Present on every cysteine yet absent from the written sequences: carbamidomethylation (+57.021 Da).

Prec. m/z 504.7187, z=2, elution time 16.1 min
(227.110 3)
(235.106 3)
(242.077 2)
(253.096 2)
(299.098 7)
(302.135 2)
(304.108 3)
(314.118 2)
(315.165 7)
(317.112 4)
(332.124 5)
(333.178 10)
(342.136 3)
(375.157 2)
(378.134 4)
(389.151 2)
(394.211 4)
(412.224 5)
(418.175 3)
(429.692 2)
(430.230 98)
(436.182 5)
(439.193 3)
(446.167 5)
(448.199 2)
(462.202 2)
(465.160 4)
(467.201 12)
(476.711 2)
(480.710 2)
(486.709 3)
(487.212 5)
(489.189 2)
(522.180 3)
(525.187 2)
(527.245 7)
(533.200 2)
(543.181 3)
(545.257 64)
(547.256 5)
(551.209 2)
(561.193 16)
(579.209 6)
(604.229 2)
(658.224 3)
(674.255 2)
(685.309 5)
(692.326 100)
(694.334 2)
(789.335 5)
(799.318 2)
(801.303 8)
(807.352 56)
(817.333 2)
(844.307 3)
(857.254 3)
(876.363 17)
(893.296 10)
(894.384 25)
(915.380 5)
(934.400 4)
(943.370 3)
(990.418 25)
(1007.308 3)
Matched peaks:
y6: 692.326
y4: 430.230
y5: 545.257
y7: 807.352
y8: 894.384
b6-H2O: 561.193
y9-H2O^2+: 467.201
y3: 333.178
y3-H2O: 315.165
b4-H2O: 299.098
y5-H2O: 527.245
b6: 579.209
y4-H2O: 412.224
b5-H2O: 446.167
y7-H2O: 789.335
b4: 317.112
int(SDFD): 465.160
b9-H2O: 844.307
a6: 551.209
Match: GGSDFDPEGK [0.99]
Error: +3.2 ppm
Matched intensity: 71%
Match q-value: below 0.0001
Measured neutral mass: 1007.423 Da
Order taken from the database: E8-K10

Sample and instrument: Biological source: Flavobacterium johnsoniae. Enzyme: trypsin. MS instrument: timsTOF Pro.